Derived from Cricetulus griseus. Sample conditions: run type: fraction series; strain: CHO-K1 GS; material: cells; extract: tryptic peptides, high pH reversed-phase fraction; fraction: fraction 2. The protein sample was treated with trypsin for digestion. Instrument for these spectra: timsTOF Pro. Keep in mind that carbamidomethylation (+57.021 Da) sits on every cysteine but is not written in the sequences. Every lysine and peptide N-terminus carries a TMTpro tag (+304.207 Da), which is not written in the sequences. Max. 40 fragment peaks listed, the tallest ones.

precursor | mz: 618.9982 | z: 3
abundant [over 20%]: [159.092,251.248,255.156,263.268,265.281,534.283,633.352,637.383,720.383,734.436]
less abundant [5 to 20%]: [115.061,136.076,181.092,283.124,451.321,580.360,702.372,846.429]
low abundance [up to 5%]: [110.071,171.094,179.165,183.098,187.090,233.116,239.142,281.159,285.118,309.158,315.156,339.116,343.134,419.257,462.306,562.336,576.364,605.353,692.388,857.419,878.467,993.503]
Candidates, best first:
1. NDVSWSQPGEK, 99%
Mods: only the fixed ones
Formula: C69[13C]14H129N17[15N]4O26
Calculated mass: 1853.9769 Da
Cleavages seen: 9 of 10
Neutral mass: 1853.973 Da
Fragment ions: 159.092 imm(W); 534.283 b2; 734.436 y4; 720.383 b4; 637.383 y3; 633.352 b3; 702.372 b4-H2O; 580.360 y2; 451.321 y1; 692.388 a4; 605.353 a3; 993.503 b6; 419.257 b1